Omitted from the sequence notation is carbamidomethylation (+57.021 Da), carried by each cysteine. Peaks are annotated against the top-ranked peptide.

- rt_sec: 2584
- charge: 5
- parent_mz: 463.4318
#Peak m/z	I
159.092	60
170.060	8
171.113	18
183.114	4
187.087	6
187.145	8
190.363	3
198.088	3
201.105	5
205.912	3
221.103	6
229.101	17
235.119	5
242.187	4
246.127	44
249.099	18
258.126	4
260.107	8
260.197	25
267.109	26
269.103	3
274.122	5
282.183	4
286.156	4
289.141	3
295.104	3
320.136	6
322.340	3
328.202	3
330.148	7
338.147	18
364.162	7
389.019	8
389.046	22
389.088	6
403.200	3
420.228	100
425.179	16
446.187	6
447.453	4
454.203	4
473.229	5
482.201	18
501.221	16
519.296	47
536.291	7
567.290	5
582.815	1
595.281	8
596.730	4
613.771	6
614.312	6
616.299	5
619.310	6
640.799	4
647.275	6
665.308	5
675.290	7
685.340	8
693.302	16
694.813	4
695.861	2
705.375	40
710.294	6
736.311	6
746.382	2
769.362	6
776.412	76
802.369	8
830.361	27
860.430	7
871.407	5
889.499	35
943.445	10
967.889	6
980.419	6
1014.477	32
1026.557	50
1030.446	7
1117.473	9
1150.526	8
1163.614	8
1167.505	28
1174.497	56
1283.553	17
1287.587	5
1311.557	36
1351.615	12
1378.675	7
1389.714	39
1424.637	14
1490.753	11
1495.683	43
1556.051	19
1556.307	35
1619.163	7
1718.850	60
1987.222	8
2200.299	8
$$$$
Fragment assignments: {"y2": 260.20, "y3": 420.23, "y4": 519.30, "y5": 705.38, "y6": 776.41, "y7": 889.50, "y8": 1026.56, "y9": 1163.61, "y11": 1389.71, "y12": 1490.75, "y14": 1718.85, "y15³⁺": 619.31, "b2": 171.11, "b6": 595.28, "b11": 1150.53, "b12": 1287.59, "b13": 1424.64, "b14²⁺": 769.36, "y2-H2O": 242.19, "y3-NH3": 403.20, "b6-H2O²⁺": 289.14, "a6": 567.29, "int(PM-CO)": 201.11, "int(PM)": 229.10, "int(HP)": 235.12, "int(CL-CO)": 246.13, "int(EH-H2O)": 249.10, "int(AW)": 258.13, "int(VC)": 260.11, "int(EH)": 267.11, "int(CL)": 274.12, "int(WV)": 286.16, "int(AEH-H2O)": 320.14, "int(PMT)": 330.15, "int(AEH)": 338.15, "int(EHP)": 364.16, "int(SAEH)": 425.18, "int(WVC)": 446.19, "int(PEHH)": 501.22, "int(PEHHIA)": 685.34, "int(PMTPEH)": 693.30, "imm. W": 159.09}
Assignment: IGSAEHPMTPEHHIAWVCLK (0.99)
Chemical formula: C103H157N29O28S2; Monoisotopic mass: 2312.1194 Da; Error: +1.4 ppm; Protein: Desulfoferrodoxin (dfx, A0A0B7GX85)

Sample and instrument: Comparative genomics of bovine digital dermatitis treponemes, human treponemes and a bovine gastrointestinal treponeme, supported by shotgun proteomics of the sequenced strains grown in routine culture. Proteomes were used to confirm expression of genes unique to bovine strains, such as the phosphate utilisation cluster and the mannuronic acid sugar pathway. Recorded for this sample: organism: Treponema phagedenis; material: cell pellet. The digest was prepared with trypsin. MS instrument: Q Exactive.